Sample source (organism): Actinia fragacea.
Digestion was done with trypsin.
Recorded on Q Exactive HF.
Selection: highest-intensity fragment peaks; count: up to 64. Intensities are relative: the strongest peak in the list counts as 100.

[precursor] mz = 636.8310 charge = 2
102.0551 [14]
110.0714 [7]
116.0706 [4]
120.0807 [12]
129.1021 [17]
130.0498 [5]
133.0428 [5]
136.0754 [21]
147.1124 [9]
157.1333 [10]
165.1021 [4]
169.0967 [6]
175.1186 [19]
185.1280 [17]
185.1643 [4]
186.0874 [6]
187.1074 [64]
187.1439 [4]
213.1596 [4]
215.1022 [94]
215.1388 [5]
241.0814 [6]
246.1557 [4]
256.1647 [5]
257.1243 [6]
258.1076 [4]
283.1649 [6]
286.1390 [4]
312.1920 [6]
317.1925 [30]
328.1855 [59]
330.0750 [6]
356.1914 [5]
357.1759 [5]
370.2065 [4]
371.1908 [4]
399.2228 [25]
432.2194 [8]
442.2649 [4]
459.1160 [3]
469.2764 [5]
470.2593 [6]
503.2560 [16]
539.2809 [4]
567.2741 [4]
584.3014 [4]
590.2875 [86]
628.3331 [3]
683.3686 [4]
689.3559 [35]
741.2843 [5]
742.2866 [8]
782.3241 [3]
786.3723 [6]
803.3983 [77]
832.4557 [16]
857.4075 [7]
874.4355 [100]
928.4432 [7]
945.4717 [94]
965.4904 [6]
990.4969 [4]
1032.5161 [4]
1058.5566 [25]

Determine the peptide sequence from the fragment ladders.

Given a precursor m/z of 636.8310 and a charge of 2+, the neutral mass equals 1271.647 Da.

y ions read from the C-terminal end; the starting point is water plus a proton (19.018):
y1 175.1186: +156.1008 = R
y2 246.1557: +71.0371 = A
y3 317.1925: +71.0368 = A
y4 432.2194: +115.0269 = D
y5 503.2560: +71.0366 = A
y6 590.2875: +87.0315 = S
y7 689.3559: +99.0684 = V
y8 803.3983: +114.0424 = N
y9 874.4355: +71.0372 = A
y10 945.4717: +71.0362 = A
y11 1058.5566: +113.0849 = L/I
Subtract the last y ion from the whole peptide (MH+): 214.10 = a mass that would fit D + V

b-ion ladder, read starting at the N-terminus, from a single proton (1.007):
b2 215.1022: +214.0949 = a mass that would fit D + V
b3 328.1855: +113.0833 = L/I
b4 399.2228: +71.0373 = A
b5 470.2593: +71.0365 = A
b6 584.3014: +114.0421 = N
b7 683.3686: +99.0672 = V

The steps fix [214.0949]LAANVSADAAR, where a mass stands for residues that they leave open. Leu and Ile weigh the same, so both are written L.

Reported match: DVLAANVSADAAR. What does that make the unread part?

214.0949 Da is DV, whose residues add up to 214.095.
The whole peptide comes to 1271.647 Da, against 1271.647 measured.

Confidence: near certain
Peaks accounted for:
- internal LA-CO, 157.13
- y1, 175.12
- internal LA, 185.13
- internal VL-CO, 185.16
- internal AN, 186.09
- a2, 187.11
- internal VL, 213.16
- b2, 215.10
- y2, 246.16
- internal LAA, 256.16
- internal AAN, 257.12
- internal ADA, 258.11
- y3, 317.19
- b3, 328.19
- internal AANV, 356.19
- internal LAAN, 370.21
- b4, 399.22
- y4, 432.22
- a5, 442.26
- b5, 470.26
- y5, 503.26
- b6-NH3, 567.27
- b6, 584.30
- y6, 590.29
- b7, 683.37
- y7, 689.36
- y8-NH3, 786.37
- y8, 803.40
- y9-NH3, 857.41
- y9, 874.44
- y10-NH3, 928.44
- y10, 945.47
- y11, 1058.56